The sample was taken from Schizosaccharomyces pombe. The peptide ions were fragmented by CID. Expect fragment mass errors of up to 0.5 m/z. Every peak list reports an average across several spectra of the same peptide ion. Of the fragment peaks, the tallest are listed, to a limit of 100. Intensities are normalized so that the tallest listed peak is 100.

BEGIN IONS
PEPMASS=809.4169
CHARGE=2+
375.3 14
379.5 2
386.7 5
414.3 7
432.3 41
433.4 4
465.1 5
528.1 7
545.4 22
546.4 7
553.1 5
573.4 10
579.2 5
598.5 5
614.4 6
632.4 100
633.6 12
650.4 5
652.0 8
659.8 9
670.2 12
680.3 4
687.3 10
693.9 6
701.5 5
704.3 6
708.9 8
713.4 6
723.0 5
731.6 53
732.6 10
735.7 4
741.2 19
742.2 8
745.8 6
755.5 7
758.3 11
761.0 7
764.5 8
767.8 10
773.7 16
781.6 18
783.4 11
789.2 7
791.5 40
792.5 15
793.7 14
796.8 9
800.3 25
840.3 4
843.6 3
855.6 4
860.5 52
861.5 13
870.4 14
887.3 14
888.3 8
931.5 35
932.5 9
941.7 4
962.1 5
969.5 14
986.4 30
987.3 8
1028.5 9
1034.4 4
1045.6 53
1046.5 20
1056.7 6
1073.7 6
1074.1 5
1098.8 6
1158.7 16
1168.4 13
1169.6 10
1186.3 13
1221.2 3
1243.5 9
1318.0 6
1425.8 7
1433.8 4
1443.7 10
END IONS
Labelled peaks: {"375.3": "y3", "414.3": "y4-H2O", "432.3": "y4", "433.4": "y4 isotope", "545.4": "y5", "546.4": "y5 isotope", "573.4": "b5", "614.4": "y6-H2O", "632.4": "y6", "633.6": "y6 isotope", "659.8": "y12^2", "670.2": "b6-NH3", "687.3": "b6", "713.4": "y7-H2O", "731.6": "y7", "732.6": "y7 isotope", "758.3": "b7", "800.3": "parent-H2O^2", "860.5": "y8", "861.5": "y8 isotope", "870.4": "b8-NH3", "887.3": "b8", "888.3": "b8 isotope", "931.5": "y9", "932.5": "y9 isotope", "969.5": "b9-NH3", "986.4": "b9", "987.3": "b9 isotope", "1045.6": "y10", "1046.5": "y10 isotope", "1158.7": "y11", "1243.5": "b12", "1425.8": "b14-H2O", "1433.8": "y13", "1443.7": "b14"}
Top candidate: LADC[Carbamidomethyl]LNAEVSLGTVR
Reliability: confident
Chemical formula: C67H116N20O24S; Monoisotopic mass: 1616.8192 Da; Share of listed intensity explained: 64%; Cleavages seen: 12 of 14; Source protein: Pre-mRNA-splicing factor brr2 (brr2, Q9UT24); Protein's organism: Schizosaccharomyces pombe; Order not shown by the fragments: L1-A2, T13-V14